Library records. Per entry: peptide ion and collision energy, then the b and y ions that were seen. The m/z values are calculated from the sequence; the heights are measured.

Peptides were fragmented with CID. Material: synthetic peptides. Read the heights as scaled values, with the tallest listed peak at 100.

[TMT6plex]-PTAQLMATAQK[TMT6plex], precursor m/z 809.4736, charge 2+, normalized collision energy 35
- 327.223,2 (b1)
- 376.276,89 (y1)
- 428.271,28 (b2)
- 499.308,42 (b3)
- 504.334,37 (y2)
- 560.323,8 (y8 2+)
- 575.371,52 (y3)
- 595.842,9 (y9 2+)
- 627.366,99 (b4)
- 646.366,6 (y10 2+)
- 676.419,64 (y4)
- 740.450,88 (b5)
- 747.456,98 (y5)
- 871.491,74 (b6)
- 878.497,100 (y6)
- 942.528,51 (b7)
- 991.581,66 (y7)
- 1043.576,44 (b8)
- 1114.613,21 (b9)
- 1119.639,61 (y8)
- 1190.677,28 (y9)
- 1242.671,44 (b10)
- 1291.724,17 (y10)

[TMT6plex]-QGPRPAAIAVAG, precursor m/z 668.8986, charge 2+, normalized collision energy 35
- 358.229,2 (b1)
- 415.250,1 (b2)
- 454.269,3 (b7 2+)
- 510.811,12 (b8 2+)
- 546.330,71 (b9 2+)
- 595.864,100 (b10 2+)
- 631.383,69 (b11 2+)
- 907.531,2 (b7)
- 922.547,1 (y10)
- 979.568,3 (y11)
- 1020.615,3 (b8)
- 1091.652,10 (b9)
- 1190.721,2 (b10)

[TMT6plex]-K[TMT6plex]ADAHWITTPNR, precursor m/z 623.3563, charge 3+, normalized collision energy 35
- 294.218,2 (b1 2+)
- 329.736,2 (b2 2+)
- 351.201,4 (y6 2+)
- 386.215,13 (y3)
- 387.250,100 (b3 2+)
- 422.768,11 (b4 2+)
- 444.240,1 (y7 2+)
- 487.262,6 (y4)
- 491.298,65 (b5 2+)
- 512.770,8 (y8 2+)
- 548.288,25 (y9 2+)
- 584.337,37 (b6 2+)
- 587.428,18 (b1)
- 588.310,36 (y5)
- 605.802,7 (y10 2+)
- 640.879,30 (b7 2+)
- 658.465,2 (b2)
- 691.403,5 (b8 2+)
- 701.394,45 (y6)
- 741.927,6 (b9 2+)
- 773.492,39 (b3)
- 790.453,1 (b10 2+)
- 844.529,9 (b4)
- 847.475,14 (b11 2+)
- 887.473,38 (y7)
- 981.588,4 (b5)
- 1024.532,4 (y8)
- 1095.569,22 (y9)
- 1210.596,1 (y10)

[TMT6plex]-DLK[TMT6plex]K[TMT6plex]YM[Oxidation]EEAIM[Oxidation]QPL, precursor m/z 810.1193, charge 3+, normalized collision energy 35
- 229.155,4 (y2)
- 345.197,6 (b1)
- 357.213,2 (y3)
- 504.249,4 (y4)
- 668.434,2 (b5 2+)
- 741.951,4 (b6 2+)
- 870.994,13 (b8 2+)
- 906.513,19 (b9 2+)
- 963.055,44 (b10 2+)
- 1036.572,54 (b11 2+)
- 1042.580,7 (y13 2+)
- 1100.602,100 (b12 2+)

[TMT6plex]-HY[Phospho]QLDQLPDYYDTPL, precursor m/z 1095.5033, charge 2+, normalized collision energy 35
- 330.202,2 (y3)
- 445.229,3 (y4)
- 604.289,5 (b7 2+)
- 608.293,4 (y5)
- 610.259,2 (b2)
- 710.329,6 (b9 2+)
- 738.317,9 (b3)
- 771.356,9 (y6)
- 791.861,19 (b10 2+)
- 851.401,12 (b4)
- 873.392,23 (b11 2+)
- 886.383,38 (y7)
- 930.906,86 (b12 2+)
- 966.428,13 (b5)
- 981.430,79 (b13 2+)
- 983.436,39 (y8)
- 1029.956,7 (b14 2+)
- 1094.487,17 (b6)
- 1096.520,2 (y9)
- 1207.571,100 (b7)
- 1224.578,3 (y10)
- 1304.624,8 (b8)
- 1339.605,26 (y11)
- 1419.651,7 (b9)
- 1452.689,1 (y12)
- 1582.714,10 (b10)
- 1745.777,5 (b11)
- 1860.804,11 (b12)
- 1961.852,5 (b13)

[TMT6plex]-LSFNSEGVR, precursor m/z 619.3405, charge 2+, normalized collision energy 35
- 175.119,5 (y1)
- 230.629,5 (y4 2+)
- 274.187,3 (y2)
- 331.209,66 (y3)
- 343.254,37 (b1)
- 430.286,18 (b2)
- 460.251,6 (y4)
- 547.283,11 (y5)
- 577.355,18 (b3)
- 661.326,12 (y6)
- 691.398,28 (b4)
- 778.430,27 (b5)
- 808.395,19 (y7)
- 895.427,100 (y8)
- 907.472,94 (b6)
- 964.494,54 (b7)
- 1063.562,40 (b8)

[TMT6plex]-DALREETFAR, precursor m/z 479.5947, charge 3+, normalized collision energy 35
- 175.119,20 (y1)
- 246.156,7 (y2)
- 247.640,2 (y4 2+)
- 343.213,25 (b4 2+)
- 345.197,45 (b1)
- 376.682,2 (y6 2+)
- 393.224,23 (y3)
- 407.735,9 (b5 2+)
- 416.234,30 (b2)
- 454.733,8 (y7 2+)
- 472.256,21 (b6 2+)
- 494.272,36 (y4)
- 511.275,9 (y8 2+)
- 522.780,40 (b7 2+)
- 529.318,26 (b3)
- 546.793,85 (y9 2+)
- 596.314,66 (b8 2+)
- 623.315,20 (y5)
- 631.833,100 (b9 2+)
- 752.357,20 (y6)

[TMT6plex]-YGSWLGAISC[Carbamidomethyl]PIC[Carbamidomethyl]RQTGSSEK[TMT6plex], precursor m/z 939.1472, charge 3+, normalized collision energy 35
- 376.276,46 (y1)
- 393.234,15 (b1)
- 450.255,8 (b2)
- 505.318,15 (y2)
- 537.287,23 (b3)
- 561.309,8 (y8 2+)
- 592.350,15 (y3)
- 641.325,15 (y9 2+)
- 679.382,15 (y4)
- 697.867,8 (y10 2+)
- 723.366,38 (b4)
- 736.404,31 (y5)
- 746.393,23 (y11 2+)
- 826.408,23 (y12 2+)
- 836.450,54 (b5)
- 837.452,31 (y6)
- 869.924,54 (y13 2+)
- 893.472,38 (b6)
- 926.466,23 (y14 2+)
- 961.985,15 (y15 2+)
- 964.509,38 (b7)
- 965.510,31 (y7)
- 990.496,100 (y16 2+)
- 1040.519,15 (b16 2+)
- 1047.038,31 (y17 2+)
- 1077.593,38 (b8)
- 1121.611,8 (y8)
- 1140.077,15 (y18 2+)
- 1156.062,8 (b19 2+)
- 1164.625,23 (b9)
- 1183.593,23 (y19 2+)
- 1212.104,69 (y20 2+)
- 1220.583,69 (b20 2+)
- 1324.656,23 (b10)
- 1491.779,8 (y11)
- 1534.793,8 (b12)

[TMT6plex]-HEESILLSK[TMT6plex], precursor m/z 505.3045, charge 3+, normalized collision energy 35
- 288.700,5 (y3 2+)
- 345.242,6 (y4 2+)
- 356.677,2 (b4 2+)
- 376.276,38 (y1)
- 413.219,27 (b5 2+)
- 445.300,1 (y6 2+)
- 463.308,72 (y2)
- 469.761,100 (b6 2+)
- 526.303,84 (b7 2+)
- 569.819,35 (b8 2+)
- 576.392,34 (y3)
- 689.476,7 (y4)
- 712.346,2 (b4)
- 825.430,12 (b5)
- 938.514,7 (b6)

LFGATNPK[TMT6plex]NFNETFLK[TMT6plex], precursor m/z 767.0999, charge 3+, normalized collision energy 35
- 261.160,1 (b2)
- 318.181,3 (b3)
- 376.276,24 (y1)
- 389.218,2 (b4)
- 433.763,1 (y5 2+)
- 489.360,32 (y2)
- 490.266,9 (b5)
- 529.813,4 (b8 2+)
- 564.319,2 (y7 2+)
- 586.835,12 (b9 2+)
- 604.309,8 (b6)
- 621.340,2 (y8 2+)
- 636.428,30 (y3)
- 660.369,11 (b10 2+)
- 701.362,3 (b7)
- 717.391,18 (b11 2+)
- 737.476,35 (y4)
- 781.912,6 (b12 2+)
- 799.969,5 (y9 2+)
- 832.436,9 (b13 2+)
- 848.495,100 (y10 2+)
- 866.518,14 (y5)
- 905.517,40 (y11 2+)
- 956.041,18 (y12 2+)
- 962.512,17 (b15 2+)
- 980.561,22 (y6)
- 991.559,3 (y13 2+)
- 1020.070,30 (y14 2+)
- 1058.620,2 (b8)
- 1127.630,5 (y7)
- 1172.662,1 (b9)
- 1241.673,3 (y8)

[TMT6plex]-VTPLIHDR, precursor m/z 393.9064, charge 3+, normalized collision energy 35
- 175.119,16 (y1)
- 214.106,37 (y3 2+)
- 270.648,27 (y4 2+)
- 290.146,18 (y2)
- 329.239,3 (b1)
- 375.716,10 (y6 2+)
- 426.240,2 (y7 2+)
- 427.205,100 (y3)
- 430.286,46 (b2)
- 445.787,6 (b6 2+)
- 503.300,7 (b7 2+)
- 527.339,1 (b3)
- 540.289,55 (y4)
- 640.423,68 (b4)
- 653.373,5 (y5)
- 753.507,15 (b5)

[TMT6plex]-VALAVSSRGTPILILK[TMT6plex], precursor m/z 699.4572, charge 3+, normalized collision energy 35
- 301.726,23 (y3 2+)
- 329.239,38 (b1)
- 376.276,62 (y1)
- 400.276,38 (b2)
- 463.336,8 (y6 2+)
- 489.360,82 (y2)
- 507.319,51 (b8 2+)
- 513.360,38 (b3)
- 535.830,5 (b9 2+)
- 584.397,46 (b4)
- 586.353,26 (b10 2+)
- 602.444,64 (y3)
- 620.421,5 (y9 2+)
- 634.880,8 (b11 2+)
- 663.937,10 (y10 2+)
- 683.465,41 (b5)
- 691.422,18 (b12 2+)
- 707.453,21 (y11 2+)
- 715.528,51 (y4)
- 747.964,100 (b13 2+)
- 756.987,26 (y12 2+)
- 770.497,18 (b6)
- 792.506,82 (y13 2+)
- 804.506,59 (b14 2+)
- 828.612,10 (y5)
- 849.048,38 (y14 2+)
- 857.529,5 (b7)
- 861.048,28 (b15 2+)
- 884.567,100 (y15 2+)
- 925.665,69 (y6)
- 1013.630,3 (b8)
- 1026.712,8 (y7)
- 1083.734,28 (y8)
- 1171.700,15 (b10)
- 1239.835,3 (y9)
- 1381.836,5 (b12)
- 1494.921,5 (b13)
- 1608.005,8 (b14)
- 1721.089,3 (b15)

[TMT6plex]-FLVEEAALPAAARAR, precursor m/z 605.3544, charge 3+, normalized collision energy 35
- 175.119,2 (y1)
- 246.156,2 (y2)
- 272.669,2 (y5 2+)
- 356.714,58 (y7 2+)
- 377.239,8 (b1)
- 402.257,1 (y3)
- 413.256,13 (y8 2+)
- 448.775,4 (y9 2+)
- 473.294,4 (y4)
- 484.293,33 (y10 2+)
- 490.323,13 (b2)
- 544.331,6 (y5)
- 548.815,14 (y11 2+)
- 589.391,31 (b3)
- 613.336,2 (y12 2+)
- 615.369,7 (y6)
- 662.870,12 (y13 2+)
- 712.421,100 (y7)
- 718.434,30 (b4)
- 719.412,30 (y14 2+)
- 784.954,18 (b13 2+)
- 820.472,22 (b14 2+)
- 825.505,5 (y8)
- 847.476,44 (b5)
- 896.542,2 (y9)
- 918.513,19 (b6)
- 967.580,1 (y10)
- 989.551,53 (b7)
- 1102.635,14 (b8)

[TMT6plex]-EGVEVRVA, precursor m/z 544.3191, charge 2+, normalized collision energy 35
- 189.123,1 (y2)
- 345.224,1 (y3)
- 359.213,10 (b1)
- 416.234,4 (b2)
- 444.293,98 (y4)
- 450.261,79 (b6 2+)
- 499.795,11 (b7 2+)
- 515.303,18 (b3)
- 573.336,3 (y5)
- 644.345,100 (b4)
- 672.404,2 (y6)
- 729.425,16 (y7)
- 743.414,11 (b5)